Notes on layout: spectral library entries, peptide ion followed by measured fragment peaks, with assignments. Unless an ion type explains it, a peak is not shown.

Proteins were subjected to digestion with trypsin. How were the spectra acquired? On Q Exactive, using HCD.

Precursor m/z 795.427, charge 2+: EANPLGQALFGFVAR
120.081 | 20 F immonium
143.117 | 4 int(LG-CO)
157.132 | 5 int(AL-CO)
171.112 | 4 int(LG)
173.092 | 6 a2
175.118 | 20 y1
183.075 | 13 b2-H2O
183.148 | 20 int(PL-CO)
185.128 | 5 int(AL)
186.087 | 5 int(AN)
201.086 | 13 b2
211.143 | 11 int(PL)
212.102 | 8 int(NP)
246.156 | 9 y2
268.164 | 6 int(PLG)
297.118 | 26 b3-H2O
315.128 | 17 b3
325.186 | 8 int(NPL)
345.223 | 14 y3
394.170 | 14 b4-H2O
395.154 | 6 b4-NH3
396.222 | 13 int(ANPL)
412.180 | 10 b4
467.257 | 4 int(PLGQA)
497.268 | 7 a5
507.255 | 6 b5-H2O
508.240 | 7 b5-NH3
525.264 | 6 b5
549.312 | 29 y5
580.342 | 4 int(PLGQAL)
582.289 | 5 b6
629.851 | 8 y12-NH3 2+
638.361 | 65 y12 2+
695.388 | 8 y13 2+
696.380 | 42 y6
710.350 | 5 b7
763.368 | 9 b8-H2O
781.376 | 5 b8
809.463 | 37 y7
880.500 | 49 y8
1008.558 | 29 y9
1048.548 | 8 y10-NH3
1065.579 | 100 y10
1178.669 | 14 y11
1275.718 | 46 y12
Reliability: firm, 99%

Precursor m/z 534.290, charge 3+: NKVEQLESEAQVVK
129.102 | 31 y1-H2O
130.086 | 14 y1-NH3
147.112 | 29 y1
173.128 | 15 y3 2+
189.086 | 9 int(ES-CO)
199.071 | 7 int(ES-H2O)
200.102 | 6 int(AQ)
201.122 | 15 int(VE-CO)
217.079 | 12 int(ES)
226.118 | 12 b2-NH3
229.116 | 9 int(VE)
243.144 | 12 b2
246.180 | 15 y2
291.646 | 5 b5-NH3 2+
299.170 | 6 int(AQV)
300.159 | 16 b5 2+
342.212 | 10 b3
345.251 | 10 y3
416.174 | 10 int(SEAQ)
453.244 | 7 b4-H2O
471.257 | 15 b4
473.308 | 10 y4
544.344 | 39 y5
581.304 | 8 b5-H2O
582.286 | 18 b5-NH3
599.312 | 62 b5
673.386 | 22 y6
694.381 | 6 b6-H2O
695.375 | 8 b6-NH3
712.396 | 26 b6
760.416 | 100 y7
841.439 | 7 b7
871.445 | 19 y8-H2O
889.461 | 41 y8
1002.540 | 5 y9
Reliability: firm, 99%

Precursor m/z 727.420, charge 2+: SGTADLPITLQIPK
101.071 | 9 Q immonium
129.102 | 15 y1-H2O
130.086 | 4 y1-NH3
147.112 | 9 y1
212.102 | 5 int(GTA-H2O)
218.113 | 7 a3
228.097 | 12 b3-H2O
230.112 | 8 int(GTA)
244.165 | 29 y2
246.107 | 15 b3
270.107 | 6 int(TAD-H2O)
288.116 | 7 int(TAD)
299.134 | 15 b4-H2O
317.147 | 3 b4
345.139 | 4 int(GTAD)
357.247 | 6 y3
414.160 | 33 b5-H2O
432.170 | 18 b5
455.290 | 7 y8 2+
456.281 | 5 int(ITLQ)
485.311 | 5 y4
517.258 | 6 a6
527.242 | 21 b6-H2O
545.254 | 12 b6
553.333 | 18 int(PITLQ)
598.394 | 3 y5
666.415 | 31 int(PITLQI)
699.437 | 9 y6
812.523 | 4 y7
909.572 | 100 y8
1022.668 | 10 y9
1137.691 | 13 y10
1208.720 | 6 y11
Reliability: good, 90%